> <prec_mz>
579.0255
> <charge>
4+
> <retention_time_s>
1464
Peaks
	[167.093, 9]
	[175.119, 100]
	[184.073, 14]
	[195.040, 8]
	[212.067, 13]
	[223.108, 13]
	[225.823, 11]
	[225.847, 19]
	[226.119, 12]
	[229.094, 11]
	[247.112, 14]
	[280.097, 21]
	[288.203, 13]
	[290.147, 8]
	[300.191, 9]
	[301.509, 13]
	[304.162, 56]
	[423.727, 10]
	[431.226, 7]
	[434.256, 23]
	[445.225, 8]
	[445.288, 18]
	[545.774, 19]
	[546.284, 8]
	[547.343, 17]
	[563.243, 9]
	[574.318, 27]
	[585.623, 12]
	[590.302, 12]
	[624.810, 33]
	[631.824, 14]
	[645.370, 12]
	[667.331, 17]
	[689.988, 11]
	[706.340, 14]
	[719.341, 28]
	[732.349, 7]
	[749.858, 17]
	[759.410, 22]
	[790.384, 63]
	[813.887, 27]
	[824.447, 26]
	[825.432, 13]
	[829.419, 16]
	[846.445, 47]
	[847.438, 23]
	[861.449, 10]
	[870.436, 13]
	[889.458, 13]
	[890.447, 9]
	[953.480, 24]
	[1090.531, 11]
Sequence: NNTDNKGASYGTHENYLMKR
Chance of being right: 0.99
Chemical formula: C96H149N31O34S
Monoisotopic mass: 2312.0604 Da
Precursor error: +5.4 ppm
Matched intensity: 35%
From protein: Depupylase/deamidase Dop (dop, A0ABY6IHC8)
Species: Streptomyces peucetius
Measured neutral mass: 2312.073 Da
Order not shown by the fragments: T3-N5, G7-A8, G11-T12, N15-Y16, M18-K19
Peak labels: y1 175.119; b2-NH3 212.067; b2 229.094; y3 434.256; y8++ 545.774; y4 547.343; y15+++ 585.623; y10++ 624.810; y11++ 706.340; y12++ 749.858; y14++ 813.887; y6 824.447; y7 953.480; y8 1090.531

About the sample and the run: Derived from Streptomyces peucetius subsp. caesius. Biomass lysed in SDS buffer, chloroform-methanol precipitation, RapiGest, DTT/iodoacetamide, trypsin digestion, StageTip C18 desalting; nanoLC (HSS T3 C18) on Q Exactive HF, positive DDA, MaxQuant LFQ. The protease here was trypsin. Tandem mass spectra were obtained on Q Exactive HF by means of HCD fragmentation.